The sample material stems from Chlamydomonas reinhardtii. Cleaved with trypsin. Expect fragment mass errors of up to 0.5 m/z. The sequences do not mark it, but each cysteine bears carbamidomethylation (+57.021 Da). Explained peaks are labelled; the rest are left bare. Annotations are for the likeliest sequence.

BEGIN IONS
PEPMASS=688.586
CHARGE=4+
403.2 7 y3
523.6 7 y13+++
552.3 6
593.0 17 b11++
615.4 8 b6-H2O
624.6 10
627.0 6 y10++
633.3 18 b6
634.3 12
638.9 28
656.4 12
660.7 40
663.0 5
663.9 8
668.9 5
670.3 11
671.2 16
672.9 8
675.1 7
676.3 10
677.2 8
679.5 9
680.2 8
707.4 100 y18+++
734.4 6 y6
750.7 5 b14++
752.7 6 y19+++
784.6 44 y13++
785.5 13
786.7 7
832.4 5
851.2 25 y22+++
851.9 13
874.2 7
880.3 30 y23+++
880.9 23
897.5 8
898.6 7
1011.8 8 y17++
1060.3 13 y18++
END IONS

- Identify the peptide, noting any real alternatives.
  {"ISGHTHPPELDPAFWGFKDTDLDR": 0.99}

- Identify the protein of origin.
  2-oxoglutarate dehydrogenase, mitochondrial (CHLRE_12g537200v5, A0A2K3D581), residues 152 to 175.

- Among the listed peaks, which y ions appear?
  y3, y6, y10, y13, y17, y18, y19, y22 and y23.

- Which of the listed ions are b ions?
  b6, b11 and b14.